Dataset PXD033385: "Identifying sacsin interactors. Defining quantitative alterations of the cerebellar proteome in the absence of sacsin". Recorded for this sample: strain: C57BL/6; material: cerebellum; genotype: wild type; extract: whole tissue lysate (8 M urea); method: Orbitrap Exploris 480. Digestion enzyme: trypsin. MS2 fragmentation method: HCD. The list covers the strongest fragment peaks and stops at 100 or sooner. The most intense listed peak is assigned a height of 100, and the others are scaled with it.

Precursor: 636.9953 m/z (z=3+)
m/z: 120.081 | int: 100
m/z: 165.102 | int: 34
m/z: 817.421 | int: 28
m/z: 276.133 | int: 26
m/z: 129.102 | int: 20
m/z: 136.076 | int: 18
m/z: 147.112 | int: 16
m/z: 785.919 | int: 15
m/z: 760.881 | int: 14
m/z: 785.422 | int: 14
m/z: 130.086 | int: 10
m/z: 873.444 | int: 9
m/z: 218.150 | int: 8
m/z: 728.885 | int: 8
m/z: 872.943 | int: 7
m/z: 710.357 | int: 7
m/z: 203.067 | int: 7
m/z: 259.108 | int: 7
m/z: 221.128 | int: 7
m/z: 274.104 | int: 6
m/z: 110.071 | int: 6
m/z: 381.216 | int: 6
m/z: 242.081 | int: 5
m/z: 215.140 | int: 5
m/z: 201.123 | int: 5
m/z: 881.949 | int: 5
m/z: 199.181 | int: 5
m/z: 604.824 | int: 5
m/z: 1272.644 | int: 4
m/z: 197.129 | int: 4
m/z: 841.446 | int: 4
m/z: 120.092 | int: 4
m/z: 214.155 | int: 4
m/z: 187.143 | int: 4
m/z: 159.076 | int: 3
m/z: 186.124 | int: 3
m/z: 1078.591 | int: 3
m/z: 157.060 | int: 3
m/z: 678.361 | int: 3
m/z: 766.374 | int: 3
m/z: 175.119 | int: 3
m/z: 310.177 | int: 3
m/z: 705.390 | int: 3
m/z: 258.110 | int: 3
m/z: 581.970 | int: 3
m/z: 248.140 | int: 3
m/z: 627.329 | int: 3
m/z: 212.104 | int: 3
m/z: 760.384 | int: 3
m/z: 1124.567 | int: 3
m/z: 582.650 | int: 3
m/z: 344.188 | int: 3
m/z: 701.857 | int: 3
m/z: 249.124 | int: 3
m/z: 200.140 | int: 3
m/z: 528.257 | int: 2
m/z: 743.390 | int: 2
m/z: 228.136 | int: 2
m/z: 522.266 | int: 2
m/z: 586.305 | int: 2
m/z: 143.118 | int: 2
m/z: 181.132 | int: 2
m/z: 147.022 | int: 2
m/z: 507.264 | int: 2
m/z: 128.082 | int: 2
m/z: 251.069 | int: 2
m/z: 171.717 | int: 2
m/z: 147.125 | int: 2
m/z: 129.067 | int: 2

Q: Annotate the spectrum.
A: 147.112 y1 +K; 218.150 y2 +A; 381.216 y3 +Y; 528.257 y4 +M(ox); 1272.644 y10; 710.357 y11++ +F; 760.881 y12++ +T; 817.421 y13++ +L; 276.133 b2 +FQ; 881.949 b14++; 129.102 y1-H2O; 130.086 y1-NH3; 200.140 y2-H2O; 201.123 y2-NH3; 678.361 y11-CH4SO++; 701.857 y11-NH3++; 728.885 y12-CH4SO++; 785.422 y13-CH4SO++; 259.108 b2-NH3; 872.943 b14-H2O++; 248.140 a2; 187.143 internal LT-CO; 197.129 internal LT-H2O; 215.140 internal LT; 221.128 internal TF-CO; 249.124 internal TF; 120.081 imm(F); 136.076 imm(Y); 785.919 y13-CH4SO++ isotope; 873.444 b14-H2O++ isotope

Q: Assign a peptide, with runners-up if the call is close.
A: FQLTFPLRTNYM(ox)YAK
Confidence in the match: very high

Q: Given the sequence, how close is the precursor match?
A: A theoretical m/z of 636.9941 puts the error at +1.9 ppm.